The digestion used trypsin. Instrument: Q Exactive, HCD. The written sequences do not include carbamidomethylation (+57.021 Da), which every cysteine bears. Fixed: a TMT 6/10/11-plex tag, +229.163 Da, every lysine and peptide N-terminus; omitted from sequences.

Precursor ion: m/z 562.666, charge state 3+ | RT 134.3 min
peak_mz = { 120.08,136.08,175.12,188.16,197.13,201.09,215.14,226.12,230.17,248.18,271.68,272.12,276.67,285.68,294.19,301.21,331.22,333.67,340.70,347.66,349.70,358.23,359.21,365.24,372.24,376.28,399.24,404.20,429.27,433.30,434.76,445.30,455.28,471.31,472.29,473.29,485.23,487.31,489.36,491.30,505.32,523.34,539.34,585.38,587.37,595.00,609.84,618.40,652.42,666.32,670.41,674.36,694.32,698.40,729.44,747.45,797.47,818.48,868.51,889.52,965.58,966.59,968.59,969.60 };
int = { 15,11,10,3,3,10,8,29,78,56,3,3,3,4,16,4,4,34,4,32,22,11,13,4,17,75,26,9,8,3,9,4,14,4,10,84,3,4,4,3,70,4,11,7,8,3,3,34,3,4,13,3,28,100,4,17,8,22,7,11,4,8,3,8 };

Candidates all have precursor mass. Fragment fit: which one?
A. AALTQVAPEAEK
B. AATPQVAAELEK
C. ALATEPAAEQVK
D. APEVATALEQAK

AATPQVAAELEK (B).

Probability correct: 0.99
Ions assigned: int(AE) at 201.09, int(PQ) at 226.12, cleaved tag at 230.17, int(AAE) at 272.12, b1+ at 301.21, b2+ at 372.24, y1+ at 376.28, a3+ at 445.30, b3-H2O+ at 455.28, b3+ at 473.29, y2-H2O+ at 487.31, y2+ at 505.32, y3+ at 618.40, a5+ at 670.41, b5+ at 698.40, y4-H2O+ at 729.44, y4+ at 747.45, b6+ at 797.47, y5+ at 818.48, b7+ at 868.51, y6+ at 889.52